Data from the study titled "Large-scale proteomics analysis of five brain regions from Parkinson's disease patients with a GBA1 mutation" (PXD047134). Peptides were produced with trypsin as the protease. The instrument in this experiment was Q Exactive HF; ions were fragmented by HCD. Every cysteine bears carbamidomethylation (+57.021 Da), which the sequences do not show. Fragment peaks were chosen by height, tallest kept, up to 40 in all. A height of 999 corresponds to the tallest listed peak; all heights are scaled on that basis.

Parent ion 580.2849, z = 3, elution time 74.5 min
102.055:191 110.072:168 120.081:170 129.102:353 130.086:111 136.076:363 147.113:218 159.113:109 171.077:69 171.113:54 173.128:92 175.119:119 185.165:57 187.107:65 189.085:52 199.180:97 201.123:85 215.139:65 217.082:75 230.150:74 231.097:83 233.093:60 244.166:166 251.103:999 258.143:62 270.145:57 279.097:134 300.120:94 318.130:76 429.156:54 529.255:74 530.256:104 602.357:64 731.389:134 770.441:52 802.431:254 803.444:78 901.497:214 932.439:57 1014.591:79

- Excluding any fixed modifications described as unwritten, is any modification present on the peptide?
  The answer is no.

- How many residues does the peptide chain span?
  It contains 15 residues.

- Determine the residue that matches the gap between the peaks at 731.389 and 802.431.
  The step is 71.042; alanine (A) has residue mass 71.037 and matches it.

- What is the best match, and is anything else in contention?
  DYESTEIVAEETKPK, secure

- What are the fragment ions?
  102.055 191 immonium E
110.072 168 unassigned
120.081 170 unassigned
129.102 353 y1-H2O
130.086 111 y1-NH3
136.076 363 immonium Y
147.113 218 y1
159.113 109 unassigned
171.077 69 internal-ST-H2O
171.113 54 internal-VA
173.128 92 unassigned
175.119 119 unassigned
185.165 57 unassigned
187.107 65 unassigned
189.085 52 internal-ST
199.180 97 unassigned
201.123 85 unassigned
215.139 65 unassigned
217.082 75 internal-ES
230.150 74 internal-TK
231.097 83 internal-TE
233.093 60 unassigned
244.166 166 y2
251.103 999 a2
258.143 62 unassigned
270.145 57 unassigned
279.097 134 b2
300.120 94 internal-EST-H2O
318.130 76 internal-EST
429.156 54 unassigned
529.255 74 unassigned
530.256 104 unassigned
602.357 64 y5
731.389 134 y6
770.441 52 unassigned
802.431 254 y7
803.444 78 unassigned
901.497 214 y8
932.439 57 unassigned
1014.591 79 y9

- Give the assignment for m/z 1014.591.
  The annotation at m/z 1014.591 is y9, which stands for the last 9 residues (IVAEETKPK), charge 1+.